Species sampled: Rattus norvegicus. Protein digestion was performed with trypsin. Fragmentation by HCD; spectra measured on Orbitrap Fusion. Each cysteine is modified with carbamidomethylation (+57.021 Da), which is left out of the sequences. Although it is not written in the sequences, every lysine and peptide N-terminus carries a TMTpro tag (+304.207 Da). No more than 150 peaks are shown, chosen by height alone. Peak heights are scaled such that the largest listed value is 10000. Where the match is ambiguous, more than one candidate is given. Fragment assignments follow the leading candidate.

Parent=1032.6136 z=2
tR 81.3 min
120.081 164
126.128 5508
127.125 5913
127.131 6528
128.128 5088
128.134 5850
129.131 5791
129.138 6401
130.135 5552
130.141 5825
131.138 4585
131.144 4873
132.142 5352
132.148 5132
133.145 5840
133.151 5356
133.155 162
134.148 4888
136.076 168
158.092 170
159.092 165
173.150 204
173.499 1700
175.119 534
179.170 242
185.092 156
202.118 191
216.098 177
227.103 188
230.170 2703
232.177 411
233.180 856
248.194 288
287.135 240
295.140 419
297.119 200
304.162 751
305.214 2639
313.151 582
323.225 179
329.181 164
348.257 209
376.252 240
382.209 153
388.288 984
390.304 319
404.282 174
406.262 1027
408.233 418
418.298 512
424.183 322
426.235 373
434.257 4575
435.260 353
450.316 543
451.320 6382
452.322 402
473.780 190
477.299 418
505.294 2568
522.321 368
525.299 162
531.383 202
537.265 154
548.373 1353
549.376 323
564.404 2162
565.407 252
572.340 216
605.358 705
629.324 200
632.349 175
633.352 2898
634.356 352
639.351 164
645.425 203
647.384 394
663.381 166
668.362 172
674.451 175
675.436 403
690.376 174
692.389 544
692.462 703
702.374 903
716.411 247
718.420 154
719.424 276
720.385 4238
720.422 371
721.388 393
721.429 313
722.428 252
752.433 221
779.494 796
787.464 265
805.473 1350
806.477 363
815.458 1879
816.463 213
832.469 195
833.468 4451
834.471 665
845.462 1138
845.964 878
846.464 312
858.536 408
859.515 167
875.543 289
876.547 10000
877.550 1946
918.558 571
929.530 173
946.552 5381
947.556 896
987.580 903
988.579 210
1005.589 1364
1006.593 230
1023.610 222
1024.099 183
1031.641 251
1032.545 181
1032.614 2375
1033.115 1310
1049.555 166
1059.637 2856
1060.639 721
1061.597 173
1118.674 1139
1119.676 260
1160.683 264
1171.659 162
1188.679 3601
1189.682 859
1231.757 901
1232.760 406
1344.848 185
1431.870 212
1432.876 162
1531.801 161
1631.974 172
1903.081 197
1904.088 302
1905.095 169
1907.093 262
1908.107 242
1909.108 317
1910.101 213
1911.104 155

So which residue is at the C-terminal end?
The residue is lysine (K).

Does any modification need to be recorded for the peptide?
No modifications to list.

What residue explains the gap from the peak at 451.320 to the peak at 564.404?
The spacing of 113.084 matches leucine or isoleucine (L/I), whose residue mass is 113.084.

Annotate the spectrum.
451.32 = y1 | 564.40 = y2 | 692.46 = y3 | 779.49 = y4 | 876.55 = y5 | 1005.59 = y6 | 1118.67 = y7 | 1231.76 = y8 | 1344.85 = y9 | 1431.87 = y10 | 434.26 = b1 | 505.29 = b2 | 633.35 = b3 | 720.39 = b4 | 833.47 = b5 | 946.55 = b6 | 1059.64 = b7 | 1188.68 = b8 | 674.45 = y3-H2O | 675.44 = y3-NH3 | 858.54 = y5-H2O | 859.52 = y5-NH3 | 987.58 = y6-H2O | 702.37 = b4-H2O | 815.46 = b5-H2O | 929.53 = b6-NH3 | 1171.66 = b8-NH3 | 406.26 = a1 | 477.30 = a2 | 605.36 = a3 | 692.39 = a4 | 805.47 = a5 | 918.56 = a6 | 1031.64 = a7 | 1160.68 = a8 | 1023.61 = precursor-H2O++ | 1024.10 = precursor-NH3++ | 1032.61 = precursor++ | 185.09 = int PS | 216.10 = int QS | 227.10 = int EP | 287.14 = int AQS | 295.14 = int PSQ-H2O | 313.15 = int PSQ | 329.18 = int QSI | 426.24 = int PSQL | 305.21 = cleaved tag | 126.13 = tag reporter | 127.13 = tag reporter | 127.13 = tag reporter | 128.13 = tag reporter | 128.13 = tag reporter | 129.13 = tag reporter | 129.14 = tag reporter | 130.14 = tag reporter | 130.14 = tag reporter | 131.14 = tag reporter | 131.14 = tag reporter | 132.14 = tag reporter | 132.15 = tag reporter | 133.15 = tag reporter | 133.15 = tag reporter | 133.16 = tag reporter | 134.15 = tag reporter | 435.26 = b1 M+1 | 452.32 = y1 M+1 | 565.41 = y2 M+1 | 634.36 = b3 M+1 | 721.39 = b4 M+1 | 806.48 = a5 M+1 | 816.46 = b5-H2O M+1 | 834.47 = b5 M+1 | 877.55 = y5 M+1 | 947.56 = b6 M+1 | 988.58 = y6-H2O M+1 | 1006.59 = y6 M+1 | 1033.12 = precursor++ M+1 | 1060.64 = b7 M+1 | 1119.68 = y7 M+1 | 1189.68 = b8 M+1 | 1232.76 = y8 M+1 | 1432.88 = y10 M+1

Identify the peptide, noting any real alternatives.
EAQSILLEPSQLK (99%)

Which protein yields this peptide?
Lysosomal-trafficking regulator (Lyst, A0A8I6B436), residues 1770 to 1782 (shared; other genes: 2).

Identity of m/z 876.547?
That's y5 at m/z 876.547, in other words the last 5 residues (PSQLK), charge 1+.

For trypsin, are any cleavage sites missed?
Zero.

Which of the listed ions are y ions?
y1, y2, y3, y4, y5, y6, y7, y8, y9 and y10.